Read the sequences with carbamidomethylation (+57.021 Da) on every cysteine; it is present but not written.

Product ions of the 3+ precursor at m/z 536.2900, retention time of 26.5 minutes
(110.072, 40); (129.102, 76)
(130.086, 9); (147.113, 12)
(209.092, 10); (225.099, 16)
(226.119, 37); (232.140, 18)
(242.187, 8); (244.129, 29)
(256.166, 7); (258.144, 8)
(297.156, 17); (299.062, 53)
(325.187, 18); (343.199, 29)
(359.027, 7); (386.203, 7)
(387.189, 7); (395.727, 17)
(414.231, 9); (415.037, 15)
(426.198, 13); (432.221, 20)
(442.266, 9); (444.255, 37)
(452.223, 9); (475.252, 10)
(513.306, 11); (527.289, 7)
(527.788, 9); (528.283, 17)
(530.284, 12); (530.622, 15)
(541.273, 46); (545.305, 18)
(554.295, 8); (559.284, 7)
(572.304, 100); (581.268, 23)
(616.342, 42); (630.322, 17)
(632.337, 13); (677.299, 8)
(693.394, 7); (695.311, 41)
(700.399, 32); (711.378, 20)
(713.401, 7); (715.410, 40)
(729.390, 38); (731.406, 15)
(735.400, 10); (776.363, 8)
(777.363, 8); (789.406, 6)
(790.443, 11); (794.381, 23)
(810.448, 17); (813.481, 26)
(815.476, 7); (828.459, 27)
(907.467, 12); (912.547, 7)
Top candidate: HSLNENVLKPAQEK, probability 0.99
Modified residues: none
Elemental formula: C69H115N21O23
Theoretical neutral mass: 1605.8475 Da
Error: +0.4 ppm
Cleavages seen: 10 of 13
Taxon: Homo sapiens
Precursor neutral mass: 1605.848 Da
Matched peaks:
147.113: y1
475.252: y4
572.304: y5
700.399: y6
813.481: y7
912.547: y8
735.400: y13²⁺
225.099: b2
452.223: b4
581.268: b5
695.311: b6
794.381: b7
907.467: b8
129.102: y1-H2O
130.086: y1-NH3
258.144: y2-H2O
386.203: y3-H2O
387.189: y3-NH3
554.295: y5-H2O
677.299: b6-H2O
776.363: b7-H2O
530.284: precursor-H2O³⁺
297.156: internal-PAQ
426.198: internal-PAQE
110.072: imm. H
530.622: precursor-H2O³⁺ 13C

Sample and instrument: Sample: Homo sapiens. Fragmentation | HCD.